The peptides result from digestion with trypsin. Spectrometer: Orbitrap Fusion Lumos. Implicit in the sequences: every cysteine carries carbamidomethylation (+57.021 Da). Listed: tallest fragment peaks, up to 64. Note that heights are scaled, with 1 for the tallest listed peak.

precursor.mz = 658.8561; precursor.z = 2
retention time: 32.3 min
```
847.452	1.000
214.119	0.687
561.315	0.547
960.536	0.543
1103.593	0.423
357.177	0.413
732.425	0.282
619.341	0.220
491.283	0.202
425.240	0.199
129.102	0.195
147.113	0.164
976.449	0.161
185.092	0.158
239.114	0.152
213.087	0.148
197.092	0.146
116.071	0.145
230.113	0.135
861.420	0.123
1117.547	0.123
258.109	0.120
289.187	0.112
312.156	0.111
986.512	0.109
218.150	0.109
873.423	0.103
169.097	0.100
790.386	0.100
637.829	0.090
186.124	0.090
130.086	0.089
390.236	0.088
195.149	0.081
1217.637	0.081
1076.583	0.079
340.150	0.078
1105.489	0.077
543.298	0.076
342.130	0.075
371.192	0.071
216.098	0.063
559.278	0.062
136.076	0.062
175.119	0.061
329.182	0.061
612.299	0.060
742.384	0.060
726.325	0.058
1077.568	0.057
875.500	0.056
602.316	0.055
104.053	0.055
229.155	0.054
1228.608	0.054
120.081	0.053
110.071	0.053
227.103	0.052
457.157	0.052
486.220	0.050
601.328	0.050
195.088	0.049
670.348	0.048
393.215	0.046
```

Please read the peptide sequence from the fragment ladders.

Precursor at m/z 658.8561 and 2+, hence neutral mass 1315.698 Da.

From the C-terminus, the y series, with water plus one proton (19.018) as its origin:
y1 147.113: +128.095 = K
y2 218.150: +71.037 = A
y3 289.187: +71.037 = A
y4 390.236: +101.049 = T
y5 491.283: +101.047 = T
y6 619.341: +128.058 = Q
y7 732.425: +113.084 = L/I
y8 847.452: +115.027 = D
y9 960.536: +113.084 = L/I
y10 1103.593: +143.057 = E(+14.02)
y11 1217.637: +114.044 = N
Gap between the last y ion and the whole peptide (MH+): 99.07 = V

Here is the b series, read from the N-terminus and starting from a proton (1.007):
b2 214.119: +213.112 = a gap consistent with G + R, or N + V
b3 357.177: +143.058 = E(+14.02)

The peptide matched here is VNE(me)LDIQTTAAK; its mass is calculated as 1315.698 Da. The steps do not tell L from I, so the letters chosen there are not shown by the ladders.

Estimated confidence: 90%
Peak labels: 147.11 [y1]; 218.15 [y2]; 289.19 [y3]; 390.24 [y4]; 491.28 [y5]; 619.34 [y6]; 732.43 [y7]; 847.45 [y8]; 960.54 [y9]; 1103.59 [y10]; 1217.64 [y11]; 214.12 [b2]; 357.18 [b3]; 129.10 [y1-H2O]; 130.09 [y1-NH3]; 601.33 [y6-H2O]; 602.32 [y6-NH3]; 543.30 [y10-H2O 2+]; 197.09 [b2-NH3]; 340.15 [b3-NH3]; 186.12 [a2]; 329.18 [a3]; 230.11 [QT internal]; 258.11 [NE(me) internal]; 371.19 [NE(me)L internal]; 486.22 [NE(me)LD internal]